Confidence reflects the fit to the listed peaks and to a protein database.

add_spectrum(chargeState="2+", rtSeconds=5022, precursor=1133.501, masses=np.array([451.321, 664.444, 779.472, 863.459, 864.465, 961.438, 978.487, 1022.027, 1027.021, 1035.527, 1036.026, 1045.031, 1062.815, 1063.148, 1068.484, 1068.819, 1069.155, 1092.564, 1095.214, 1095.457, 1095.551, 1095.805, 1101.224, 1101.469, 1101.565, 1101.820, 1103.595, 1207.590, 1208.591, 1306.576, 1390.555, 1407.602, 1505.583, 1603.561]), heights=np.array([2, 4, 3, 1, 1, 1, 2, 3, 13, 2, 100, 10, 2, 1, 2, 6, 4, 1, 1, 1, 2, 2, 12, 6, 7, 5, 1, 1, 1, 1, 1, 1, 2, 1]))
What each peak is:
y1+	451.321
y3+	664.444
y4+	779.472
b5+	961.438
y7-H3PO4+	1092.564
y8-H3PO4+	1207.590
b5-H3PO4+	863.459
b6-H3PO4+	978.487
b5-H3PO4+ M+1	864.465
y8-H3PO4+ M+1	1208.591
Candidate: [TMTpro]-NLFS[Phospho]DDES[Phospho]DDGRK[TMTpro]
Match probability: 90%
Modified residues: a TMTpro tag on the N-terminus, phosphorylation on S4, phosphorylation on S8 and a TMTpro tag on K13
Molecular formula: C76[13C]14H144N20[15N]4O39P2
Bonds covered: 4 of 12
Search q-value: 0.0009
Protein match: Replication factor C subunit 1 (PF3D7_0219600, O96271)
Organism: Plasmodium falciparum
Observed mass: 2264.987 Da
Residues the ladder does not order: N1-D5, D6-D9, G11-R12

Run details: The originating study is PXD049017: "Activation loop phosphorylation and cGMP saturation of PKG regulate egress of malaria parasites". Origin (species): Plasmodium falciparum 3D7. Recorded for this sample: strain: 3D7; material: schizonts; treatment: compound 2 for 2 h then washout for 15 min; extract: phosphopeptides (SMOAC TiO2 and Fe-NTA), high pH reversed-phase fraction; tmt mix: PKG-GFP control, pkg T695A and pkg T695E lines (rapamycin treated), 3 biological x 2 technical replicates; fraction: 4. Enzymatic digestion was performed using trypsin. Fragmentation by CID; spectra measured on Orbitrap Eclipse.